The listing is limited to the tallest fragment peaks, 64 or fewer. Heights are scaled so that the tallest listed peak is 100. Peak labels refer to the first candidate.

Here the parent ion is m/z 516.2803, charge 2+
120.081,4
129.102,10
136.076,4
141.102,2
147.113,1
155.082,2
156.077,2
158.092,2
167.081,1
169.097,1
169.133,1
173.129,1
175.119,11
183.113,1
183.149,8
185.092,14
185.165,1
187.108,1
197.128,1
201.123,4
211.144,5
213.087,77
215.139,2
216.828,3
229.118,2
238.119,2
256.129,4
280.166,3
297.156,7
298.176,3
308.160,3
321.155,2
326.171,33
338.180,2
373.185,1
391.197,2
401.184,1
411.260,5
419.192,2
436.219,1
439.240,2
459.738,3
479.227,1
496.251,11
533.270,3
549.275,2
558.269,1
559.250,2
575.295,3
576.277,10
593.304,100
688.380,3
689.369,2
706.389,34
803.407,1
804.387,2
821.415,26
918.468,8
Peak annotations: Imm-Y at 136.076, int(PG) at 155.082, y(1)-NH3 at 158.092, y(1) at 175.119, a(2) at 183.149, int(PD-CO) at 185.092, int(DL-CO) at 201.123, b(2) at 211.144, int(PD) at 213.087, int(DL) at 229.118, int(PGT-H2O) at 238.119, int(PGT) at 256.129, y(5)++ at 297.156, a(3) at 298.176, b(3)-H2O at 308.160, y(2)-NH3 at 321.155, b(3) at 326.171, y(2) at 338.180, int(PGTY) at 419.192, y(8)++ at 459.738, y(4)-NH3 at 479.227, y(4) at 496.251, y(5)-H2O at 575.295, y(5)-NH3 at 576.277, y(5) at 593.304, y(6)-H2O at 688.380, y(6) at 706.389, y(7)-H2O at 803.407, y(7)-NH3 at 804.387, y(7) at 821.415, y(8) at 918.468
Proposed peptides:
1) LPDLPGTYR (prob. 99%)
Modified residues: none; Monoisotopic mass: 1030.5447 Da; Precursor error: +1.3 ppm; Protein: DUF1929-domain-containing protein (AA0117_g11091, A0A177E5Z1); Protein positions: 536-544; Cleavage: one end was not made by the enzyme; Residues whose order the peaks leave open: G6-T7

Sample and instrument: Recorded for this sample: organism: Alternaria alternata; material: resting conidia. The protease here was trypsin. Acquisition instrument: Q Exactive.